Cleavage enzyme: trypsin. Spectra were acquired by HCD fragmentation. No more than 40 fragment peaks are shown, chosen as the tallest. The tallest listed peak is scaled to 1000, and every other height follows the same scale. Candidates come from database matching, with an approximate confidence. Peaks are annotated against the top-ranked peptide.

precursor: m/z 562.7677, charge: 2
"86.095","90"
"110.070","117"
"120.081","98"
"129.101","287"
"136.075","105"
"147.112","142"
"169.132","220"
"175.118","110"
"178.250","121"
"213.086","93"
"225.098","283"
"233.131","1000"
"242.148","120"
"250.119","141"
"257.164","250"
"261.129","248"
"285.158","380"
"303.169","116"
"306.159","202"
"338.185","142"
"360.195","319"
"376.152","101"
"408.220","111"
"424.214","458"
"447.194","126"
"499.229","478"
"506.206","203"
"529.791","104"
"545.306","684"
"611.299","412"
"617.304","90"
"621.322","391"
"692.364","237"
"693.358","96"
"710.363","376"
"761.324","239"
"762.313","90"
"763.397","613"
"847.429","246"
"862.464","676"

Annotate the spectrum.
* 175.118 = y1+ +R
* 338.185 = y2+ +Y
* 611.299 = y4+ +WS
* 710.363 = y5+ +V
* 847.429 = y6+ +H
* 424.214 = y6++
* 692.364 = y5-H2O+
* 250.119 = a2+
* 110.070 = immonium H
* 136.075 = immonium Y

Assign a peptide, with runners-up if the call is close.
NYHVWSYR, 98%

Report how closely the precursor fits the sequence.
Theory gives m/z 562.7672; the error is then +0.8 ppm.

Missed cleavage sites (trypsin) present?
No, none.

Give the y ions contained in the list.
y1, y2, y4, y5 and y6.